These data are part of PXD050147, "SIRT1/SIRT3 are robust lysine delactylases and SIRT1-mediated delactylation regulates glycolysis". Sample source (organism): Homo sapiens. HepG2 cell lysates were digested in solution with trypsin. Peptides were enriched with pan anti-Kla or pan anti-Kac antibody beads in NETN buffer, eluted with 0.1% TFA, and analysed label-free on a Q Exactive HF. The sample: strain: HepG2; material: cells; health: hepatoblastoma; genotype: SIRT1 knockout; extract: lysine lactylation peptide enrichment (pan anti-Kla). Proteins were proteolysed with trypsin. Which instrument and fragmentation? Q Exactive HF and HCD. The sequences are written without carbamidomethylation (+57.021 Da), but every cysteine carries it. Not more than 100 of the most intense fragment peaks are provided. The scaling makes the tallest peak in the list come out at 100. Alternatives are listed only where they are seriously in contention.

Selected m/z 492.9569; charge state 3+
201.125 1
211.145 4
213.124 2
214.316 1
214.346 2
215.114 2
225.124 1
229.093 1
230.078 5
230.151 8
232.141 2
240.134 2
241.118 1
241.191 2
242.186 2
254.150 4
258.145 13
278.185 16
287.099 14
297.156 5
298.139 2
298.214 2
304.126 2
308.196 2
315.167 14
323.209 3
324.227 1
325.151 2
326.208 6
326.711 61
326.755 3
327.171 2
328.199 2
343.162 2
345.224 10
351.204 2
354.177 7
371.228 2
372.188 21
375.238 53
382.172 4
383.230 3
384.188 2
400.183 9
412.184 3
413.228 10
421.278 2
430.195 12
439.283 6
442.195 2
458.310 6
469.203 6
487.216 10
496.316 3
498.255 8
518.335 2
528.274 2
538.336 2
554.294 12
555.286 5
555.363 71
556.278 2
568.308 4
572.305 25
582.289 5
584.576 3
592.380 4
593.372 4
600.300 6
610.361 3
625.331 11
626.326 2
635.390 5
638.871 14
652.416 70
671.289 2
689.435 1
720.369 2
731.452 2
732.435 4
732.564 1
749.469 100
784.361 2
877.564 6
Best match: K[+72.0211]GGDGIKPPPIIGR
Chance of being right: 75%
Alternatives: none of these, probability 25%
Labelled peaks:
| m/z | ion |
|---|---|
| 211.15 | internal-PI |
| 215.11 | y2-NH3 |
| 230.08 | internal-GGD |
| 230.15 | a2 |
| 232.14 | y2 |
| 240.13 | b2-H2O |
| 241.12 | b2-NH3 |
| 242.19 | internal-IK |
| 258.15 | b2 |
| 278.19 | y5 2+ |
| 287.10 | internal-GGDG |
| 297.16 | b3-H2O |
| 298.14 | b3-NH3 |
| 308.20 | internal-PPI |
| 315.17 | b3 |
| 323.21 | internal-KPP |
| 324.23 | internal-PII |
| 326.71 | y6 2+ |
| 328.20 | y3-NH3 |
| 343.16 | internal-GDGI |
| 345.22 | y3 |
| 375.24 | y7 2+ |
| 412.18 | b4-H2O |
| 413.23 | b8 2+ |
| 421.28 | internal-PPII |
| 430.20 | b4 |
| 439.28 | y8 2+ |
| 458.31 | y4 |
| 469.20 | b5-H2O |
| 487.22 | b5 |
| 518.34 | internal-PPPII |
| 538.34 | y5-NH3 |
| 555.36 | y5 |
| 572.31 | a6 |
| 582.29 | b6-H2O |
| 600.30 | b6 |
| 610.36 | y12 2+ |
| 635.39 | y6-NH3 |
| 638.87 | y13 2+ |
| 652.42 | y6 |
| 732.44 | y7-NH3 |
| 749.47 | y7 |
| 877.56 | y8 |